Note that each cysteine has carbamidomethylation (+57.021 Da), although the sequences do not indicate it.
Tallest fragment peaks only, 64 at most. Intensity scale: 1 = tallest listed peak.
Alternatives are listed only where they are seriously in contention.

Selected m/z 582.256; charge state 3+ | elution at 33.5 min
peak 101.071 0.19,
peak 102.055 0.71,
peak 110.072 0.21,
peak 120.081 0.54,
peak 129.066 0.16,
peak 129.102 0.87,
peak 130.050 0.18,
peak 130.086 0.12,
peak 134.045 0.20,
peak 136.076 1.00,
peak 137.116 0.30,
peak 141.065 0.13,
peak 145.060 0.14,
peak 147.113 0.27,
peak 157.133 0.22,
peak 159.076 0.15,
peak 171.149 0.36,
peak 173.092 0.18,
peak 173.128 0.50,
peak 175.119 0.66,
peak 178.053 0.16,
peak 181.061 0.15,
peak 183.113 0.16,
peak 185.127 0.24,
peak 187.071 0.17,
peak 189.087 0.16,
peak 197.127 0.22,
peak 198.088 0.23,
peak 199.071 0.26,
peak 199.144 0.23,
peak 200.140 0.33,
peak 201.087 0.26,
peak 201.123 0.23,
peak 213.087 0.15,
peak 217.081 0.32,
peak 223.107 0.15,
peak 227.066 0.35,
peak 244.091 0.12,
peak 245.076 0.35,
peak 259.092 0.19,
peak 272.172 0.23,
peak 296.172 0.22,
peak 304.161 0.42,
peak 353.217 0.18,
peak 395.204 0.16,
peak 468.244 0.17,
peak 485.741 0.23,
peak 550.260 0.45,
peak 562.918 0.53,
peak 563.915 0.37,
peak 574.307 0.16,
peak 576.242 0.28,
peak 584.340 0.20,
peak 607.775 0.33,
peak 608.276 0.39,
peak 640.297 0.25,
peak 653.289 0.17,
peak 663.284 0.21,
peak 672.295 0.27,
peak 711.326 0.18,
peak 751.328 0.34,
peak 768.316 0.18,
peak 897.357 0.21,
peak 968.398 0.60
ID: QN[+0.9840]GTEDESYEYRPR (confidence 0.95)
Modifications: deamidation on N2 | Molecular formula: C72H105N21O30 | Calculated monoisotopic mass: 1743.7336 Da | Bond coverage: 8 of 13 | From protein: Protein furry homolog-like (FRYL, O94915) | Location: 85-98 | Neutral mass: 1743.746 Da
Matched peaks:
175.119 y(1)
272.172 y(2)
296.172 y(4)^2+
485.741 y(7)^2+
550.260 y(8)^2+
607.775 y(9)^2+
672.295 y(10)^2+
751.328 y(12)^2+
244.091 b(2)
574.307 y(4)-NH3
663.284 y(10)-H2O^2+
227.066 b(2)-NH3
101.071 a(1)
576.242 parent-H2O^3+
102.055 immonium E
136.076 immonium Y
608.276 y(9)^2+ 13C

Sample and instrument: The sample under study is from Homo sapiens. Sample details: material: breast tumour tissue (FFPE) spiked with super-SILAC mix. The sample was digested using trypsin. MS2 fragmentation method: HCD.